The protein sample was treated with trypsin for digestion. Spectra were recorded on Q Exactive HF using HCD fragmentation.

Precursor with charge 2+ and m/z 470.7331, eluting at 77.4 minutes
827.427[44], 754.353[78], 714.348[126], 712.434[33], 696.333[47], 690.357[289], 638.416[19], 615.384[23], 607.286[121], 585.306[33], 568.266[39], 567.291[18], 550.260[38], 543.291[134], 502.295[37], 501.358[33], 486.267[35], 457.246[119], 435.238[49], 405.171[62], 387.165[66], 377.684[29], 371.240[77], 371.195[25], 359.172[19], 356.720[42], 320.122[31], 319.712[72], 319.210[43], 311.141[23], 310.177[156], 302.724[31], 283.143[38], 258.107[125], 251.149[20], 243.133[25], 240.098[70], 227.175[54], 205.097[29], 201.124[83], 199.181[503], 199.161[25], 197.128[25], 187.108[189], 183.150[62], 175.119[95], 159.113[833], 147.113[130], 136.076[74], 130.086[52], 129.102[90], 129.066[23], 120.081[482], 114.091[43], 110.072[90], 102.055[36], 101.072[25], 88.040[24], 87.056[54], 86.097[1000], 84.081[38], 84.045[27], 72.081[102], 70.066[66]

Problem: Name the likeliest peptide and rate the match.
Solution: SVFGDLM(ox)R
Probability correct: 99%
Also possible: none

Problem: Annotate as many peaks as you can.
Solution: {"imm V": 72.081, "imm L/I": 86.097, "imm D": 88.040, "imm F": 120.081, "a2": 159.113, "y1": 175.119, "b2": 187.108, "internal FG": 205.097, "internal FGD": 320.122, "y3-CH4SO": 371.240, "y6++": 377.684, "y3": 435.238, "y4-CH4SO": 486.267, "y5-CH4SO": 543.291, "y4": 550.260, "y5": 607.286, "y6-CH4SO": 690.357, "y6": 754.353}
Probably co-isolated: LIEQFYK (2+, m/z 470.76): y1 147.113, b2 227.175, y2 310.177, y3 457.246, y4 585.306, y5 714.348, y6 827.427